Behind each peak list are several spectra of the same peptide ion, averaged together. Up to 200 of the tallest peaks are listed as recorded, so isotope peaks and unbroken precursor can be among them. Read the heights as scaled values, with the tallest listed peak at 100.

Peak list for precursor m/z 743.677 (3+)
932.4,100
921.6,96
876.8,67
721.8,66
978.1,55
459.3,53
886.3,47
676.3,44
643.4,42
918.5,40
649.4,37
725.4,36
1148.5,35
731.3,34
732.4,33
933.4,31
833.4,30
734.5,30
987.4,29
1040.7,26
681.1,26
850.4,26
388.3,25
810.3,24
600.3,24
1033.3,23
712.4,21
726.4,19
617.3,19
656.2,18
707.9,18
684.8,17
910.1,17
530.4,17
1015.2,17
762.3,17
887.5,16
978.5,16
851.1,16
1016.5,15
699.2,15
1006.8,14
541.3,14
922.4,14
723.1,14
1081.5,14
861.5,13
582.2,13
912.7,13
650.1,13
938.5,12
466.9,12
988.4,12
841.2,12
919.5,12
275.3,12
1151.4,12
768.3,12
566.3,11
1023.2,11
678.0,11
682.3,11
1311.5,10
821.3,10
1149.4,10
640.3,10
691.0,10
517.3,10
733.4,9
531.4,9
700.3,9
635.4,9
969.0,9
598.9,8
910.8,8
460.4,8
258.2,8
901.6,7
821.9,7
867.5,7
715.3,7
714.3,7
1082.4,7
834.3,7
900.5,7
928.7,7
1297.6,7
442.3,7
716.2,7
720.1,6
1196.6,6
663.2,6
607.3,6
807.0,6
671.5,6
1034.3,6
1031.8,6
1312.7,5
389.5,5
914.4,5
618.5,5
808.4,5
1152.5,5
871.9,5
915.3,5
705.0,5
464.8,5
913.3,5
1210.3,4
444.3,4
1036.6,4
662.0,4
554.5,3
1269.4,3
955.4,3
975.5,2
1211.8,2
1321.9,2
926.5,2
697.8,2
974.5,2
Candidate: VVGC(cam)SC(cam)VAVTDYGEDSAALQK
Assignment confidence: 99%
Runners-up: none
Modifications: carbamidomethylation on C4 and carbamidomethylation on C6; Matched intensity: 53%; Bond coverage: 15 of 20; Organism: Schizosaccharomyces pombe; Stretches of unproven order: V1-G3, C4-C6, Q20-K21
Peak annotations: 258.2 [y2-NH3], 275.3 [y2], 388.3 [y3], 442.3 [y4-NH3], 459.3 [y4], 460.4 [y4+i], 517.3 [b10^2], 530.4 [y5], 541.3 [y10^2], 598.9 [y11^2], 600.3 [y6-NH3], 617.3 [y6], 649.4 [y12^2], 656.2 [b12^2], 663.2 [b6], 684.8 [b13^2], 732.4 [y7], 733.4 [y7+i], 734.5 [y14^2], 762.3 [b7], 807.0 [b15^2], 833.4 [b8], 834.3 [b8+i], 850.4 [b16^2], 861.5 [y8], 876.8 [b17-H2O^2], 886.3 [b17^2], 900.5 [y9-H2O], 914.4 [b9-H2O], 918.5 [y9], 919.5 [y9+i], 921.6 [b18^2], 932.4 [b9], 933.4 [b9+i], 969.0 [b19-H2O^2], 978.1 [b19^2], 987.4 [y18^2], 1081.5 [y10], 1082.4 [y10+i], 1148.5 [b11], 1149.4 [b11+i], 1196.6 [y11], 1297.6 [y12], 1311.5 [b12], 1312.7 [b12+i]

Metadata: Sample: Schizosaccharomyces pombe. Tandem mass spectra were obtained by CID. Fragments were measured at unit resolution, so match them within 0.5 m/z.